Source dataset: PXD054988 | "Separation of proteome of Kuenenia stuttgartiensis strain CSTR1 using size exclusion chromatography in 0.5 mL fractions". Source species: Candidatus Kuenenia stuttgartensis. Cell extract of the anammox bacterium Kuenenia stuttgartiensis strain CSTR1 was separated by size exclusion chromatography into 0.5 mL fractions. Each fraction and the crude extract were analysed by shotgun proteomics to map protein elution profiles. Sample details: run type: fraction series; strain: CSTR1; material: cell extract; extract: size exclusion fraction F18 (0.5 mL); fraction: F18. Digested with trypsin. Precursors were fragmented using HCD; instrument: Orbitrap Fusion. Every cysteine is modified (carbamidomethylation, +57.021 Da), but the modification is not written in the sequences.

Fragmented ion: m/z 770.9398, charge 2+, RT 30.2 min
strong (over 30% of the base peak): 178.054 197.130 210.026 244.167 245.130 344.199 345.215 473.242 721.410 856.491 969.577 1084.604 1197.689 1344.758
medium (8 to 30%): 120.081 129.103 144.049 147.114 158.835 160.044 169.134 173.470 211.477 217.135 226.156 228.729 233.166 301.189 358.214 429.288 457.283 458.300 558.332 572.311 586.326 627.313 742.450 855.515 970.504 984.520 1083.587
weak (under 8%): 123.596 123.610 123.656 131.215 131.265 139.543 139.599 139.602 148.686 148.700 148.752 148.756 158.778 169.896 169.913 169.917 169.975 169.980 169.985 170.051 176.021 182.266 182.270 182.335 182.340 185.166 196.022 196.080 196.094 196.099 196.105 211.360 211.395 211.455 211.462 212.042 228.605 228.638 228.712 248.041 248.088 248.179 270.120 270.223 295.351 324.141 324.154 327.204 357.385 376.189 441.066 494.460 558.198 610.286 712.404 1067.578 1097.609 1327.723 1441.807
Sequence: VPFIDLNGNLITPK, probability 0.99
PTMs: none
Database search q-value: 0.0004
Species: Kuenenia stuttgartiensis
Neutral mass: 1539.865 Da
Peak assignments: 120.081 Imm-F, 129.103 y1-H2O, 147.114 y1, 169.134 a2, 197.130 b2, 217.135 internal PF-CO, 226.156 y2-H2O, 244.167 y2, 245.130 internal PF, 327.204 y3-H2O, 344.199 b3, 345.215 y3, 358.214 internal PFI, 376.189 internal FID, 429.288 a4, 457.283 b4, 458.300 y4, 473.242 internal PFID, 572.311 b5, 586.326 internal PFIDL, 712.404 y13-H2O++, 721.410 y13++, 742.450 y7, 856.491 y8, 969.577 y9, 970.504 b9, 1067.578 y10-NH3, 1083.587 b10, 1084.604 y10, 1197.689 y11, 1327.723 y12-NH3, 1344.758 y12, 1441.807 y13